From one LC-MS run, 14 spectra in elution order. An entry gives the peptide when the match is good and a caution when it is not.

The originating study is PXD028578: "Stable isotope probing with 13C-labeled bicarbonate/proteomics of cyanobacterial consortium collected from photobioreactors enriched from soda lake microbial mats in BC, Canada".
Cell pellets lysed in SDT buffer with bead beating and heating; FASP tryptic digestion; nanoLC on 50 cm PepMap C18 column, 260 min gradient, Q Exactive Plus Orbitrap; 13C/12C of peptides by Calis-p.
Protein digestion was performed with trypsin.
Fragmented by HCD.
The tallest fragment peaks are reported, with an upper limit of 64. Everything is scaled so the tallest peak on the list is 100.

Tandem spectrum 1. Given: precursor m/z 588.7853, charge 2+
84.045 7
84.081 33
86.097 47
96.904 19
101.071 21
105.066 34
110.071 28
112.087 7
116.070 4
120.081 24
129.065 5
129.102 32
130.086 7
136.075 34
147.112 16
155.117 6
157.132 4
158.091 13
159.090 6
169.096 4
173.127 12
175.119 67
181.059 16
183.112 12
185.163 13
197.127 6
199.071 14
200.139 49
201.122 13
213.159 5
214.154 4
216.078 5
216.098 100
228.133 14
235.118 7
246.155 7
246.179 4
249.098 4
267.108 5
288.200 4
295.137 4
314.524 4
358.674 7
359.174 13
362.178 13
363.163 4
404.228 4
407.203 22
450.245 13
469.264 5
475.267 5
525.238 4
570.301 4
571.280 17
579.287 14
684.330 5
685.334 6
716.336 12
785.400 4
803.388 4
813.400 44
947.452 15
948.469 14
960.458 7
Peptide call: SQFPHEFQR via the M+1 peak (almost certain)
Monoisotopic mass: 1174.5520 Da
Order not shown by the fragments: S1-Q2, F7-Q8
Fragment ions: 216.098 is b2+ | 175.119 is y1+ | 813.400 is y6+ | 110.071 is imm(H) | 120.081 is imm(F) | 407.203 is y6++ | 101.071 is imm(Q) | 199.071 is b2-NH3+ | 579.287 is y4+ | 158.091 is y1-NH3+ | 359.174 is y5++ M+1 | 450.245 is y3+ | 716.336 is y5+ | 960.458 is y7+ | 112.087 is imm(R-NH3) | 84.045 is imm(E-H2O) | 358.674 is y5++ | 363.163 is b3+

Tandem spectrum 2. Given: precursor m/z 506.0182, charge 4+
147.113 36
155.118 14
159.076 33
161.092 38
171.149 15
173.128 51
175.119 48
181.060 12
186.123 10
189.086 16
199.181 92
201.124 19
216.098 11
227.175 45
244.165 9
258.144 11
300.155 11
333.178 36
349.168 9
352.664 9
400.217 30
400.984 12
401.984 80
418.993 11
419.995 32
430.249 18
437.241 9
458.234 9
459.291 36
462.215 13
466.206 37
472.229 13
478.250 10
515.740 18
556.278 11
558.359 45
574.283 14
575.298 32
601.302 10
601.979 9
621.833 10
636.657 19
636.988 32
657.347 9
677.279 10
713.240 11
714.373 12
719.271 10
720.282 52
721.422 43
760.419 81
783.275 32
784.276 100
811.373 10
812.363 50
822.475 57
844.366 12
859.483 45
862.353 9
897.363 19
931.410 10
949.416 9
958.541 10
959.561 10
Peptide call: LSGGDHLHSGTVVGKLEGEK via the M+1 peak (highly likely)
Monoisotopic mass: 2019.0385 Da
Order not shown by the fragments: L1-S2, G4-T11, G14-K15, G18-E19
Fragment ions: 760.419 is y7+ | 173.128 is a2+ | 859.483 is y8+ | 147.113 is y1+ | 333.178 is y3+ | 575.298 is y5+ | 201.124 is b2+ | 430.249 is y8++ | 462.215 is y4+ | 472.229 is b10-H2O++ | 714.373 is b15-H2O++ | 258.144 is b3+ | 300.155 is int(LEG) | 958.541 is y9+

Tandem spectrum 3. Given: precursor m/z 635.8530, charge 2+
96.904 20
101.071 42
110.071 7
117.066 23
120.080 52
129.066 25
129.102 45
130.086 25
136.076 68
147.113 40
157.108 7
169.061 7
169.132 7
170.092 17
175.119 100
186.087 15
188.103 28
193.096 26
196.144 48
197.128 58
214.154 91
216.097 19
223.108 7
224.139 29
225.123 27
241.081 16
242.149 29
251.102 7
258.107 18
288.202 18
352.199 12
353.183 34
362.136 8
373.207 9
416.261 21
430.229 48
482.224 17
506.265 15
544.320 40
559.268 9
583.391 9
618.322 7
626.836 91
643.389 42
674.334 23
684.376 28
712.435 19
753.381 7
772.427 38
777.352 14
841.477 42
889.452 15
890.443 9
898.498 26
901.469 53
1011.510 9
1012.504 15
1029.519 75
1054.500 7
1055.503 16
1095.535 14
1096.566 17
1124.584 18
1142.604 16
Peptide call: RLSIIEEGPEK (highly likely)
Monoisotopic mass: 1269.6929 Da
Cleavage: one end was not made by the enzyme
Order not shown by the fragments: R1-I5, P9-E10
Fragment ions: 430.229 is y4+ | 129.102 is y1-H2O+ | 841.477 is b7+ | 147.113 is y1+ | 898.498 is b8+ | 130.086 is y1-NH3+ | 712.435 is b6+ | 1124.584 is b10+ | 583.391 is b5+ | 559.268 is y5+ | 373.207 is y3+

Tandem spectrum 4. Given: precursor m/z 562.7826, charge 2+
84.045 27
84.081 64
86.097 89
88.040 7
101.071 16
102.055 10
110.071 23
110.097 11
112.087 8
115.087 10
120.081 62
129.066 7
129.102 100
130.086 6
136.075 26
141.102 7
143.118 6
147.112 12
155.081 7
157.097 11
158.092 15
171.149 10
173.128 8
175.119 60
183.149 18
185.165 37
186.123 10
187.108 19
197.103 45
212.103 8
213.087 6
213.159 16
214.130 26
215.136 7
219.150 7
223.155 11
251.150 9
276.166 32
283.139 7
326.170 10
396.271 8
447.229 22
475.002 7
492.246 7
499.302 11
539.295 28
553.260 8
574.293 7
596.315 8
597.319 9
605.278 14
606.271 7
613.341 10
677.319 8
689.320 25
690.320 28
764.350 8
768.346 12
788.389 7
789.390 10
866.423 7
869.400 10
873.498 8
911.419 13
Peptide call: GVVTYVDSER (more likely than not)
Fragment ions: 129.102 is a2+ | 175.119 is y1+ | 84.045 is imm(E-H2O) | 136.075 is imm(Y) | 158.092 is y1-NH3+ | 768.346 is y6+ | 157.097 is b2+ | 869.400 is y7+ | 102.055 is imm(E) | 112.087 is imm(R-NH3) | 88.040 is imm(D)

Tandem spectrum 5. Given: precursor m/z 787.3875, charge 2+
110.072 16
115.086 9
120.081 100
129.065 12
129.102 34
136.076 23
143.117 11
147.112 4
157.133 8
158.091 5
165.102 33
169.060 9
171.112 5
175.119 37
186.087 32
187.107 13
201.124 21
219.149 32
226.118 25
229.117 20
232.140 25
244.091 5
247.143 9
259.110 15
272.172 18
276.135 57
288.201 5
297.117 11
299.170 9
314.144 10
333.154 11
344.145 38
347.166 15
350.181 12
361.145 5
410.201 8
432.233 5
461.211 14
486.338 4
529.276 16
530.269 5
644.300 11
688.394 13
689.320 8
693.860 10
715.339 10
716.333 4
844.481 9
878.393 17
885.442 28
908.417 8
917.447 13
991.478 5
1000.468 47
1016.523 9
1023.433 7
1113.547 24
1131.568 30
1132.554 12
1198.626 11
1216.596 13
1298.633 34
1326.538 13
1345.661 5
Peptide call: FQGQIDVPLNDN[Deamidated]GR (almost certain)
Monoisotopic mass: 1572.7532 Da
Order not shown by the fragments: F1-Q2, V7-P8, L9-D11
Fragment ions: 120.081 is imm(F) | 276.135 is b2+ | 1000.468 is y9+ | 175.119 is y1+ | 1298.633 is y12+ | 885.442 is b8+ | 232.140 is y2+ | 1113.547 is y10+ | 259.110 is b2-NH3+ | 347.166 is y3+ | 461.211 is b4+ | 333.154 is b3+ | 314.144 is int(QGQ) | 299.170 is int(GQI) | 689.320 is b6+ | 158.091 is y1-NH3+

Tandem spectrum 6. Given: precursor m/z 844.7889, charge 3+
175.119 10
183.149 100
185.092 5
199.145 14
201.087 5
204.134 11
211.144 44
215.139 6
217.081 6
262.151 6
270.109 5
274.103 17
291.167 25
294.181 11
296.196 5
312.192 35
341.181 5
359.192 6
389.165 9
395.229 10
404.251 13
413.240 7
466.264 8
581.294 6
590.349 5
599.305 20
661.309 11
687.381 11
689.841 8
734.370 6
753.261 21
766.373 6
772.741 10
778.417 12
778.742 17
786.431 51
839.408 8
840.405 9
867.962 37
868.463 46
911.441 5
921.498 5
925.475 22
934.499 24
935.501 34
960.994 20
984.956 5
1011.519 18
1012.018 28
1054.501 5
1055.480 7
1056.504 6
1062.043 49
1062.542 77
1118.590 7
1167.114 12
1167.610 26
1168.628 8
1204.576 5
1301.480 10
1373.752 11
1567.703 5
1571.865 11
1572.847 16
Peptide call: VVPITTADYPTPAQRPAYSVLSGK via the M+1 peak (almost certain)
Monoisotopic mass: 2530.3431 Da
Order not shown by the fragments: P10-T11, P12-R15, P16-Y18, S19-V20, G23-K24
Fragment ions: 1062.542 is y20++ M+1 | 786.431 is y15++ | 1062.043 is y20++ | 868.463 is y16++ M+1 | 867.962 is y16++ | 312.192 is int(PIT) | 1012.018 is y19++ M+1 | 1167.610 is y22++ M+1 | 291.167 is y3+ | 925.475 is y17++ | 599.305 is int(PITTAD) | 960.994 is y18++ | 1011.519 is y19++ | 199.145 is b2+ | 404.251 is y4+ | 1167.114 is y22++ | 204.134 is y2+ | 1373.752 is y13+ | 294.181 is int(PIT-H2O) | 687.381 is y13++ | 1571.865 is y15+ | 389.165 is int(TTAD) | 1118.590 is y21++ | 413.240 is int(PITT) | 921.498 is y9+ | 296.196 is b3+ | 590.349 is y6+

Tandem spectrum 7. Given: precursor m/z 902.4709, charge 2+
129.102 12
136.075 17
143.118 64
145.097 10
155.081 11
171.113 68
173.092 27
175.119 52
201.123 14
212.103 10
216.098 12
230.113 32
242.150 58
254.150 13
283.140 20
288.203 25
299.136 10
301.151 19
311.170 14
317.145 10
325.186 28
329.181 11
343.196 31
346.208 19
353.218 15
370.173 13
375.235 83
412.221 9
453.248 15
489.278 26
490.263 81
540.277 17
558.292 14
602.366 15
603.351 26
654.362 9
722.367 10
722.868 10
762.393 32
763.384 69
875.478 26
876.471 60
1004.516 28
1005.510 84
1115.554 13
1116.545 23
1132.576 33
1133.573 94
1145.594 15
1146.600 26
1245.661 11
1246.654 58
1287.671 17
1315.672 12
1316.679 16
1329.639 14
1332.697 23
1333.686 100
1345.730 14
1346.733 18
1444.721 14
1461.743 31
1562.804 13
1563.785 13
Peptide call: AVATQSLQELC[Carbamidomethyl]IN[Deamidated]SIR (almost certain)
Monoisotopic mass: 1802.9196 Da
Order not shown by the fragments: A1-V2
Fragment ions: 1333.686 is y11+ | 1133.573 is y9+ | 1005.510 is y8+ | 375.235 is y3+ | 490.263 is y4+ | 763.384 is y6+ | 171.113 is b2+ | 143.118 is a2+ | 876.471 is y7+ | 1246.654 is y10+ | 242.150 is b3+ | 175.119 is y1+ | 230.113 is int(TQ) | 1461.743 is y12+ | 343.196 is b4+ | 325.186 is b4-H2O+ | 173.092 is int(AT) | 603.351 is y5+ | 288.203 is y2+ | 1116.545 is y9-NH3+ | 283.140 is int(ATQ-H2O) | 301.151 is int(ATQ) | 540.277 is b6-H2O+ | 1316.679 is y11-NH3+ | 453.248 is b5-H2O+ | 1444.721 is y12-NH3+ | 558.292 is b6+ | 201.123 is int(SL) | 1115.554 is y9-H2O+ | 1562.804 is y13+ | 216.098 is int(QS) | 1315.672 is y11-H2O+ | 155.081 is int(AT-H2O) | 212.103 is int(TQ-H2O) | 145.097 is int(AT-CO) | 299.136 is int(TQS-H2O) | 722.868 is y12-NH3++ | 317.145 is int(TQS) | 722.367 is y12-H2O++ | 654.362 is b7-NH3+

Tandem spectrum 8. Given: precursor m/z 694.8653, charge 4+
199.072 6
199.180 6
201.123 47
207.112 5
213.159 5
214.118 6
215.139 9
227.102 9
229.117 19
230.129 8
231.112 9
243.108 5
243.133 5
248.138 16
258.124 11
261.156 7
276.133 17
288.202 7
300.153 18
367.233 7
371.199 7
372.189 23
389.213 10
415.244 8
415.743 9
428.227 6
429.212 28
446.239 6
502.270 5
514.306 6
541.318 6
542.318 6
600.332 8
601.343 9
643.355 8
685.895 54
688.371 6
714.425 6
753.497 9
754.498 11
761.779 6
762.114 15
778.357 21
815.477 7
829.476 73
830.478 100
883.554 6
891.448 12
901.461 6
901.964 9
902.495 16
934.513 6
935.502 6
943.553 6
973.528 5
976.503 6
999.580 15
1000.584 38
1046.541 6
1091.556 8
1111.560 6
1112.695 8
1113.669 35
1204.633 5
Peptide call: unknown

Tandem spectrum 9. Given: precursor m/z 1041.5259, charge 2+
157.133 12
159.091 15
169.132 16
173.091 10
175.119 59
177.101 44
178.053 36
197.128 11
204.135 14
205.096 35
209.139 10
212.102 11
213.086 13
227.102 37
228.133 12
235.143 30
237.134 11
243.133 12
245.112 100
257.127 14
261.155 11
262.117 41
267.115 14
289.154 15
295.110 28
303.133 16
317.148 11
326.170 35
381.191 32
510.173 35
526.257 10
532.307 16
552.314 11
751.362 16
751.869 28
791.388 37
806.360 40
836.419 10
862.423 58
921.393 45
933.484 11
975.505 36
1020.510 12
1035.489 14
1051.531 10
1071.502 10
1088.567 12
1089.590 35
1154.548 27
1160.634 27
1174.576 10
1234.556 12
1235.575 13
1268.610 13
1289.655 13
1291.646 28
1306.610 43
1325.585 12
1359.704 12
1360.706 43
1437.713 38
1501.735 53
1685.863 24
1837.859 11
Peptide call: YMTPEVAEALLASGDTGLGGK via the M+2 peak (highly likely)
Monoisotopic mass: 2079.0194 Da
Order not shown by the fragments: Y1-M2, T3-V6, A7-E8, A9-L10, S13-D15, T16-L18, G20-K21
Fragment ions: 862.423 is y10+ | 921.393 is b8+ | 1360.706 is y15+ M+1 | 791.388 is y9+ | 975.505 is y11+ | 295.110 is b2+ | 532.307 is y6+ | 267.115 is a2+ | 204.135 is y2+ | 1289.655 is b12+ | 1359.704 is y15+ | 261.155 is y3+

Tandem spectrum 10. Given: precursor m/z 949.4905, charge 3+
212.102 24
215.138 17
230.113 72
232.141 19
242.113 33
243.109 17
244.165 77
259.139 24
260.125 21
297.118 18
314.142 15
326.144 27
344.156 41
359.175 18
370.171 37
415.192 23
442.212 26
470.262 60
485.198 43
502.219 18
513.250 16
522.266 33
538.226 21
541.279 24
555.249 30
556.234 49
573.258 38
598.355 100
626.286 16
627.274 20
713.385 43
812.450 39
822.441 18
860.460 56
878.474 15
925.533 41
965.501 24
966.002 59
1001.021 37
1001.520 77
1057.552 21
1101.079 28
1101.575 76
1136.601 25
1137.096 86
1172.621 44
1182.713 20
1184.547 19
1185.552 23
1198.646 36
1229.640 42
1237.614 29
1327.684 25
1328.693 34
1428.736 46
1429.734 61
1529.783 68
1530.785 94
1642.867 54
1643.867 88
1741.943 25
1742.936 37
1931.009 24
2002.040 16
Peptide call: SATQNAASIAGMVLTTEC[Carbamidomethyl]IIVDKPEPK via the M+2 peak (almost certain)
Monoisotopic mass: 2843.4409 Da
Order not shown by the fragments: S1-T3, Q4-A6, S8-I9, G11-M12, C18-I19, P24-E25, P26-K27
Fragment ions: 598.355 is y5+ | 1530.785 is y13+ M+1 | 1643.867 is y14+ M+1 | 1137.096 is y21++ M+1 | 244.165 is y2+ | 1001.520 is y18++ M+1 | 1101.575 is y20++ M+1 | 230.113 is int(TQ) | 1529.783 is y13+ | 1429.734 is y12+ M+1 | 470.262 is y4+ | 966.002 is y17++ M+1 | 1642.867 is y14+ | 556.234 is b6-NH3+ | 1428.736 is y12+ | 713.385 is y6+ | 485.198 is b5-NH3+ | 925.533 is y8+ | 344.156 is int(TQN) | 812.450 is y7+ | 573.258 is b6+ | 1001.021 is y18++ | 370.171 is b4-H2O+ | 1742.936 is y15+ M+1 | 1198.646 is y10+ | 1328.693 is y11+ M+1 | 242.113 is b3-H2O+ | 555.249 is b6-H2O+ | 1101.079 is y20++ | 326.144 is int(TQN-H2O) | 1327.684 is y11+ | 1741.943 is y15+ | 1136.601 is y21++ | 212.102 is int(TQ-H2O) | 965.501 is y17++ | 1185.552 is b13-NH3+ | 415.192 is int(ATQN) | 260.125 is b3+ | 627.274 is b7-NH3+ | 359.175 is int(AGMV) | 243.109 is int(QN) | 215.138 is int(LT) | 626.286 is b7-H2O+ | 314.142 is int(QNA)

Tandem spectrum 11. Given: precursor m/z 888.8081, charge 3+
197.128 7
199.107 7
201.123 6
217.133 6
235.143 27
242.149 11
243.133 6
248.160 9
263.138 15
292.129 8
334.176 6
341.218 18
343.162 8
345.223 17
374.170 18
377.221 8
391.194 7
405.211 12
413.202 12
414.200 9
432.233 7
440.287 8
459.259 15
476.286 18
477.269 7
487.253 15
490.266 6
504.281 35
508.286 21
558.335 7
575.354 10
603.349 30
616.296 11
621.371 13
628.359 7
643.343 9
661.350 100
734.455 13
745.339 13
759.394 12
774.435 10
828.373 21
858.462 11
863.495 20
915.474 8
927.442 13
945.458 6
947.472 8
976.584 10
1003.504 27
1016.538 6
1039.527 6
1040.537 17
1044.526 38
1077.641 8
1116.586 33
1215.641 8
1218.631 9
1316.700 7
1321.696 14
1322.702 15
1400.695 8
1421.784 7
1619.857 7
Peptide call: RFQPVMVGEPTVDETIEILYGLR via the M+2 peak (almost certain)
Monoisotopic mass: 2661.3836 Da
Order not shown by the fragments: R1-Q3, P4-V5, G8-E9, P10-V12, D13-T15, G21-R23
Fragment ions: 661.350 is y11++ | 1044.526 is b9+ | 508.286 is y4+ | 863.495 is y7+ | 345.223 is y3+ | 1322.702 is y11+ M+1 | 1321.696 is y11+ | 621.371 is y5+ | 734.455 is y6+ | 759.394 is b6+ | 413.202 is int(PTVD) | 858.462 is b7+ | 976.584 is y8+ | 432.233 is b3+ | 628.359 is b5+ | 334.176 is int(LYG)

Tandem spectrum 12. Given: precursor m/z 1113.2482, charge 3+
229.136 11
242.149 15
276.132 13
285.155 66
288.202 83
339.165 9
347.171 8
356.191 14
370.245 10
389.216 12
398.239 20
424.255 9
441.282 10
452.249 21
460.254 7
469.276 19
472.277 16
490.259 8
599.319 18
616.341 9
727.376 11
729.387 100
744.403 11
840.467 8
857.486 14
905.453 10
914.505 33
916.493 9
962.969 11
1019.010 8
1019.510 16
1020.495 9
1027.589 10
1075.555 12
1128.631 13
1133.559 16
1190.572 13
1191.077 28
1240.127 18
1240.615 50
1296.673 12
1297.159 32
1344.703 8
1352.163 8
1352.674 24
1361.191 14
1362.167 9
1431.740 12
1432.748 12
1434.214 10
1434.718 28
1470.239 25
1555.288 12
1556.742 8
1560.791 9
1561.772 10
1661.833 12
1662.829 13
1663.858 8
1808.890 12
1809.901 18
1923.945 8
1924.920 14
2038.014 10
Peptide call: NIGLAFQIVDDILDFTQ[Deamidated]SSETLGKPAASDLR via the M+2 peak (highly likely)
Monoisotopic mass: 3334.6933 Da
Order not shown by the fragments: N1-G3, S19-E20, G23-K24, S28-D29, L30-R31
Fragment ions: 729.387 is y7+ | 288.202 is y2+ | 285.155 is b3+ | 914.505 is y9+ | 1191.077 is y22++ M+1 | 1434.718 is y26++ M+1 | 1352.674 is b25++ | 452.249 is b5-NH3+ | 398.239 is b4+ | 469.276 is b5+ | 1240.127 is y23++ | 1809.901 is y17+ M+1 | 599.319 is b6-NH3+ | 1019.510 is y19++ M+1 | 242.149 is int(QI) | 857.486 is b8+ | 356.191 is y7-H2O++ | 276.132 is int(FQ) | 1190.572 is y22++ | 1662.829 is y16+ M+1 | 1128.631 is y11+ | 1075.555 is y20++ | 1432.748 is y14+ M+1 | 1808.890 is y17+ | 1431.740 is y14+ | 389.216 is int(FQI) | 1661.833 is y16+ | 727.376 is b7-NH3+ | 744.403 is b7+ | 1027.589 is y10+ | 441.282 is a5+ | 1434.214 is y26++ | 370.245 is a4+ | 616.341 is b6+ | 1560.791 is y15+ | 1352.163 is y25-NH3++ | 840.467 is b8-NH3+ | 347.171 is int(AFQ) | 490.259 is y4+ | 1923.945 is y18+ | 1344.703 is y13+ | 1019.010 is y19++ | 460.254 is int(LAFQ)

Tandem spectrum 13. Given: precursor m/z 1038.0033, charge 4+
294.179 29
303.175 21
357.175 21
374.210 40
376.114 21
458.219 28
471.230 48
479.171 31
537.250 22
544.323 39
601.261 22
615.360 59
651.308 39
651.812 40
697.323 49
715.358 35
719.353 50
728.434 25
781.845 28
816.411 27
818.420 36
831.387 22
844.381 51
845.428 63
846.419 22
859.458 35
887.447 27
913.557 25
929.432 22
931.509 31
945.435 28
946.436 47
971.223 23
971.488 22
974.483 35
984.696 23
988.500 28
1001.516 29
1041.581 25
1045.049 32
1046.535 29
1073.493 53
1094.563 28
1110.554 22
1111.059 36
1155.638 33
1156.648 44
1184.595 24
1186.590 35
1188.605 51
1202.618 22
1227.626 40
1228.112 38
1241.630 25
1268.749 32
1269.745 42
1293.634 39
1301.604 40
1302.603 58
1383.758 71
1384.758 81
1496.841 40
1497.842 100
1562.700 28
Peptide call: ADRQPEFTQLDMEMSFM[Oxidation]SFDEIIDLNEALVAHIFK via the M+2 peak (highly likely)
Monoisotopic mass: 4145.9424 Da
Order not shown by the fragments: A1-Q4, P5-E6, M12-E13, M17-V30, H32-I33, F34-K35
Fragment ions: 615.360 is y5+ | 1302.603 is b11+ M+1 | 1073.493 is b9+ | 844.381 is b7+ | 697.323 is b6+ | 471.230 is b4+ | 946.436 is b8+ M+1 | 1301.604 is b11+ | 651.812 is b11++ M+1 | 651.308 is b11++ | 544.323 is y4+ | 1293.634 is y22++ | 1228.112 is y21++ | 1111.059 is y19++ | 1186.590 is b10+ | 294.179 is y2+ | 945.435 is b8+ | 1184.595 is y20++ | 537.250 is b9++ | 357.175 is int(QLD) | 376.114 is int(DME)

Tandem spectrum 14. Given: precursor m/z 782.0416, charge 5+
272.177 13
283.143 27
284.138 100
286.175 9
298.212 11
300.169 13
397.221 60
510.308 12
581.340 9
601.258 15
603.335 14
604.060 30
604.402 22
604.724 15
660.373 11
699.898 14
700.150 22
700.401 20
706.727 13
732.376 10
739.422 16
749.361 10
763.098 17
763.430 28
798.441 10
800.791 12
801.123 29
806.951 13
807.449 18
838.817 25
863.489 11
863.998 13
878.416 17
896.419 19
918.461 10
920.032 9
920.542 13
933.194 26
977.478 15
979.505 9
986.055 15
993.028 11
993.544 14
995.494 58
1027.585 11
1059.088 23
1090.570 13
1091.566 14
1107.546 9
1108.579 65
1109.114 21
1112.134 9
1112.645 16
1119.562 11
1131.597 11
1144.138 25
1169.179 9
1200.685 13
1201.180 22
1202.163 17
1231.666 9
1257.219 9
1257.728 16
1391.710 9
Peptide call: FYSLHTFVLPWLIAVFMLLHFLM[Oxidation]IRKQGISGPL via the M+2 peak (highly likely)
Monoisotopic mass: 3903.1500 Da
Order not shown by the fragments: F1-T6, P10-W11, F16-M17, H20-S30, G31-L33
Fragment ions: 1108.579 is b9+ | 397.221 is int(LPW) | 995.494 is b8+ | 801.123 is y21+++ M+1 | 763.430 is y20+++ M+1 | 283.143 is a2+ | 1144.138 is y20++ | 1059.088 is y18++ | 1201.180 is y21++ M+1 | 896.419 is b7+ | 807.449 is y14++ M+1 | 763.098 is y20+++ | 878.416 is b7-H2O+ | 1257.728 is y22++ M+1 | 739.422 is y19+++ | 1112.645 is y20-CH4SO++ M+1 | 977.478 is b8-H2O+ | 1091.566 is b9-H2O+ M+1 | 863.998 is y15++ M+1 | 1090.570 is b9-H2O+ | 806.951 is y14++ | 1200.685 is y21++ | 510.308 is int(LPWL) | 800.791 is y21+++ | 298.212 is int(LIA) | 863.489 is y15++ | 798.441 is y14-NH3++ | 749.361 is b6+ | 581.340 is int(PWLIA) | 286.175 is y3+ | 1257.219 is y22++ | 1112.134 is y20-CH4SO++ | 1391.710 is b11+ | 920.032 is y16++